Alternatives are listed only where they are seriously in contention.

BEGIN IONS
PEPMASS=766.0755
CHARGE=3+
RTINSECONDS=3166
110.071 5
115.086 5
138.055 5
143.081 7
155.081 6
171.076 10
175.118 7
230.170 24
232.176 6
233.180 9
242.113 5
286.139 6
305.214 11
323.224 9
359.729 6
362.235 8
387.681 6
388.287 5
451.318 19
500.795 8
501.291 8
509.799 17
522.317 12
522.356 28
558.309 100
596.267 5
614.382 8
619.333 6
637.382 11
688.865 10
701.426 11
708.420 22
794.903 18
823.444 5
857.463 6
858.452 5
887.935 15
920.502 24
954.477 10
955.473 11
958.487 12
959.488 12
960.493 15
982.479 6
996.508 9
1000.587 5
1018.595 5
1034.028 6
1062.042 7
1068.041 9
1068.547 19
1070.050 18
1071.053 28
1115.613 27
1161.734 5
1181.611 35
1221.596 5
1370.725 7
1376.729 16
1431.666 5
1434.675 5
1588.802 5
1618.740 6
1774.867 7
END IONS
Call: [+304.2071]-GTVRPANDFNPDADAK[+304.2071]
Estimated confidence: 99%
Modified residues: a TMTpro tag on the N-terminus and a TMTpro tag on K16
Molecular formula: C87[13C]14H160N24[15N]4O32
Matched intensity: 52%
Bond coverage: 10 of 15
Protein: Annexin A6 (ANXA6, P08133)
Observed mass: 2295.205 Da
What each peak is: 558.309: b8^2 | 1181.611: y8 | 522.356: y2 | 1115.613: b8 | 920.502: y6 | 708.420: y4 | 451.318: y1 | 794.903: b12^2 | 1376.729: b10 | 887.935: b14^2 | 959.488: y15-NH3^2 | 701.426: b4-NH3 | 637.382: y3 | 305.214: cleaved tag | 688.865: b10^2 | 500.795: b7^2 | 362.235: b1 | 1774.867: b14 | 359.729: b4^2 | 823.444: y5 | 1000.587: b7 | 1588.802: b12

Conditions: The sample was taken from Homo sapiens. Proteolytic enzyme: trypsin. The measurements used Orbitrap Exploris 480 as the mass spectrometer and HCD for fragmentation.